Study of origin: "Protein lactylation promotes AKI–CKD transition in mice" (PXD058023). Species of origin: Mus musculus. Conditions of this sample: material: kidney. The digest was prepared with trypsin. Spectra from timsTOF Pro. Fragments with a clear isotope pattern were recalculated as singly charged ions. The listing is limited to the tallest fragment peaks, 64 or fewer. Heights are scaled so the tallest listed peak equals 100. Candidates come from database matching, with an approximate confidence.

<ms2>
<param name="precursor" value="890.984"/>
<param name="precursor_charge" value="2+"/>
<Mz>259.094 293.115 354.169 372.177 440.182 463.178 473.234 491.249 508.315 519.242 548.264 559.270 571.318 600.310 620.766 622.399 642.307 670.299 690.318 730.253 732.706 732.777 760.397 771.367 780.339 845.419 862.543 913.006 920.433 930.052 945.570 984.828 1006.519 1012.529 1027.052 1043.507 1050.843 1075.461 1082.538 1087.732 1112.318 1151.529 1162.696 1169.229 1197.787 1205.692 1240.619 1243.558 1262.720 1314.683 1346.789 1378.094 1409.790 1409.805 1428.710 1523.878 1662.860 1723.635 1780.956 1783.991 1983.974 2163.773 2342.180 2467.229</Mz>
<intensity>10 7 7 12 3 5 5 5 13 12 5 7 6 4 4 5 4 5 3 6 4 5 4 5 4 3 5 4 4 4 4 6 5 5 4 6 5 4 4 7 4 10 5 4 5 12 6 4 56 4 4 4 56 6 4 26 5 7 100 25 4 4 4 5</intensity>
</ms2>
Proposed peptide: EEIFGPVM[Oxidation]QILK[hydroxyisobutyryl]FK [20%] / EEIFGPVM[Oxidation]QILKFK[hydroxyisobutyryl] [20%]
Identified fragments, assuming the first:
* 259.094 = b2
* 354.169 = b3-H2O
* 372.177 = b3
* 491.249 = a4
* 508.315 = y3
* 519.242 = b4
* 862.543 = y6
* 1205.692 = y9
* 1262.720 = y10
* 1409.790 = y11
* 1780.956 = precursor